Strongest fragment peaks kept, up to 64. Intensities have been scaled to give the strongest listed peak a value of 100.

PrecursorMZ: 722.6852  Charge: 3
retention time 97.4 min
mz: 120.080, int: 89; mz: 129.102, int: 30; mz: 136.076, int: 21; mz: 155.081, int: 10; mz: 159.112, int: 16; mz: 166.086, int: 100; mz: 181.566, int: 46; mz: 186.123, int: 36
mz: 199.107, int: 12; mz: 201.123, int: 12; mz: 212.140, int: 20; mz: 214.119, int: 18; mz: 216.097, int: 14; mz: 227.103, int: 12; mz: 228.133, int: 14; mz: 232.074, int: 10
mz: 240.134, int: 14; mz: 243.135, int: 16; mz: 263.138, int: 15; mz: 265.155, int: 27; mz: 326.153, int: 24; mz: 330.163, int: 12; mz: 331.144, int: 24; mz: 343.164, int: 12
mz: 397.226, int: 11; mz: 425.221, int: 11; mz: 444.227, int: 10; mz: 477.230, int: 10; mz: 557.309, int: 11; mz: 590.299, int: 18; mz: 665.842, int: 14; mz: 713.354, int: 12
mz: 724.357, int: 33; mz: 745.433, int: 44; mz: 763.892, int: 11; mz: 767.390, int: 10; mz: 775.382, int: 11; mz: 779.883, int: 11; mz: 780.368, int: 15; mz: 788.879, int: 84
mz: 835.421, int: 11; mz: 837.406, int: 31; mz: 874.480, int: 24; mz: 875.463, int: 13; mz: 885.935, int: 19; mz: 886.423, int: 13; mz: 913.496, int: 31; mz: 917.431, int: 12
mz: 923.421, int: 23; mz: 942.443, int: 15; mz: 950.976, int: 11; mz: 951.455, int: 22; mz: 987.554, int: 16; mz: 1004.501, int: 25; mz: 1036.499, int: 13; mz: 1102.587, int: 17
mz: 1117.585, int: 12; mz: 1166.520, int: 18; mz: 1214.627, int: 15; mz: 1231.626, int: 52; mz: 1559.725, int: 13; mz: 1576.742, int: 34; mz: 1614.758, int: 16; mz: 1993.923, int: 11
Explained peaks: Imm-F = 120.080, y1 = 166.086, b2 = 186.123, int EP-CO = 199.107, int NT = 216.097, int EP = 227.103, int LN = 228.133, int EL = 243.135, y2 = 265.155, int PPM = 326.153, int PPMV = 425.221, y5 = 590.299, b13++ = 724.357, b14-H2O++ = 779.883, b14-NH3++ = 780.368, b14++ = 788.879, b15++ = 837.406, b8 = 875.463, b16++ = 885.935, y16-H2O++ = 917.431, b17-H2O++ = 942.443, b17++ = 951.455, b9 = 1004.501, b10 = 1117.585, b11 = 1231.626, b14-NH3 = 1559.725, b14 = 1576.742
First choice: GKEKFEGVELNTDEPPMVF (0.99)
Calculated monoisotopic mass: 2165.0351 Da
Precursor error: -0.6 ppm
Share of listed intensity explained: 55%
Taxon: Homo sapiens
Neutral mass: 2165.034 Da
Order not shown by the fragments: G1-K2, E3-V8, T12-D13

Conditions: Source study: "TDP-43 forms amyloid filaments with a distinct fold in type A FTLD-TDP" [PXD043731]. The sample under study is from Homo sapiens. The peptides come from proteins digested with chymotrypsin. Acquisition details: instrument Orbitrap Eclipse, fragmentation HCD.